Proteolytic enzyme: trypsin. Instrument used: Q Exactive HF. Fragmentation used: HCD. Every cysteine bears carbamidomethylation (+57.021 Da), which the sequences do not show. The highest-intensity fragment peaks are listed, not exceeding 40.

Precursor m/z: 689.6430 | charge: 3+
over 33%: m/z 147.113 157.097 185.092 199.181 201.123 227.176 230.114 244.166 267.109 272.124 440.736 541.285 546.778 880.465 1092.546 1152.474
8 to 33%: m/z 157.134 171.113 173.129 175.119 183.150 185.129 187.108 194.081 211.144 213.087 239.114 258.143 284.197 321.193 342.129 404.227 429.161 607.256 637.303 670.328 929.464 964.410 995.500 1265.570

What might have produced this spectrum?
SPEDYGYYPDPLEHATGR, probability 0.99

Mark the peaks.
a2 157.097; y1 175.119; b2 185.092; internal ATG 230.114; internal PED 342.129; y4 404.227; b4 429.161; y8^2 440.736; y5 541.285; y10^2 546.778; y6 670.328; y8 880.465; y9 995.500; y10 1092.546